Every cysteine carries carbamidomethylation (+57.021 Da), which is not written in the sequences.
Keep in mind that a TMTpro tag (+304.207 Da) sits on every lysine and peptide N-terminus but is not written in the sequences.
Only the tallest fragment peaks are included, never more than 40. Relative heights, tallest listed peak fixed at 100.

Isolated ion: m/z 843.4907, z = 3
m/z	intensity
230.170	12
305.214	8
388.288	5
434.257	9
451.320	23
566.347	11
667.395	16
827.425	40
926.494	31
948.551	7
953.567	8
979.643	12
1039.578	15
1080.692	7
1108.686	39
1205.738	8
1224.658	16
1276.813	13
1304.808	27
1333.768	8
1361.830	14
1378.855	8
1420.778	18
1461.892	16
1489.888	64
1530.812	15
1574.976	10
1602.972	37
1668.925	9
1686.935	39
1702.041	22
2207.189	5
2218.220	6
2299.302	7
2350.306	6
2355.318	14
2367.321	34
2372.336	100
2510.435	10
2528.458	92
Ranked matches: {"ELKEPVGQIVCTDK": "very high, 99%"}
Mods: only the fixed ones
Precursor mass error: +0.0 ppm
Matched intensity: 65%
Bond coverage: 12 of 13
Neutral mass: 2527.450 Da
Order not shown by the fragments: L2-K3
Assigned peaks:
305.214 whole tag
434.257 b1
451.320 y1
566.347 y2
667.395 y3
827.425 y4
926.494 y5
979.643 b3
1039.578 y6
1080.692 a4
1108.686 b4
1205.738 b5
1224.658 y8
1276.813 a6
1304.808 b6
1361.830 b7
1420.778 y10
1461.892 a8
1489.888 b8
1574.976 a9
1602.972 b9
1702.041 b10
2528.458 precursor

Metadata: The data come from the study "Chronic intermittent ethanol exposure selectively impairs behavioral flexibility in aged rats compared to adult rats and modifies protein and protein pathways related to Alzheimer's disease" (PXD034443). Origin (species): Rattus norvegicus. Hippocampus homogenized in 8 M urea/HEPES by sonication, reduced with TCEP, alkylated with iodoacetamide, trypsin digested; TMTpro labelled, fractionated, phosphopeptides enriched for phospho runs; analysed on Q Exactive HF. Sample conditions: material: hippocampus; time: young adult (8 weeks old at start); tmt mix: ethanol gavage and water gavage rats; fraction: 4. Cleaved with trypsin. MS used: Q Exactive HF.